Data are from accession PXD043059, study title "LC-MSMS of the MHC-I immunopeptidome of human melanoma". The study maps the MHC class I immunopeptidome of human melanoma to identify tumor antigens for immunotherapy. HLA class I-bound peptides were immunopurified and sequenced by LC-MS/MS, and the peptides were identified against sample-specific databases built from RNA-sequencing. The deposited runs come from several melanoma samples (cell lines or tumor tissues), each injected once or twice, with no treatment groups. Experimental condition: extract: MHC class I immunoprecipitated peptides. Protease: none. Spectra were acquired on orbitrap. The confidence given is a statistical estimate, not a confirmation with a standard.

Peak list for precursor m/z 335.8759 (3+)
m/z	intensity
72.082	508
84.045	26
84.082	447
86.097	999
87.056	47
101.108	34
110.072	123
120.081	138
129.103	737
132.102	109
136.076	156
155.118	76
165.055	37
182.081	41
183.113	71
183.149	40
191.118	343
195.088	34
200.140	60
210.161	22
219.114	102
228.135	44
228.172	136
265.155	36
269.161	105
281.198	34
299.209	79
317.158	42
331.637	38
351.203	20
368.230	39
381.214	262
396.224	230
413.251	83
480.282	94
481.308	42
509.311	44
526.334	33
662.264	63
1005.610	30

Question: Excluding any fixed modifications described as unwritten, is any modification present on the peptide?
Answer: No.

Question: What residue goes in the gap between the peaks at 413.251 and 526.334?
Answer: The residue matching the gap of 113.083 is leucine or isoleucine (L/I), residue mass 113.084.

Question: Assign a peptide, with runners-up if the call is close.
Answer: KVANLVKAY
Probability correct: 99%

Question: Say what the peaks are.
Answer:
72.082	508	imm V
84.045	26	?
84.082	447	imm K-NH3
86.097	999	imm L/I
87.056	47	imm N
101.108	34	a1
110.072	123	?
120.081	138	?
129.103	737	?
132.102	109	?
136.076	156	imm Y
155.118	76	?
165.055	37	?
182.081	41	y1
183.113	71	?
183.149	40	?
191.118	343	?
195.088	34	?
200.140	60	int KA
210.161	22	b2-H2O
219.114	102	?
228.135	44	int NL
228.172	136	b2
265.155	36	?
269.161	105	?
281.198	34	b3-H2O
299.209	79	b3
317.158	42	?
331.637	38	?
351.203	20	?
368.230	39	?
381.214	262	y3
396.224	230	b4-NH3
413.251	83	b4
480.282	94	y4
481.308	42	?
509.311	44	b5-NH3
526.334	33	b5
662.264	63	?
1005.610	30	precursor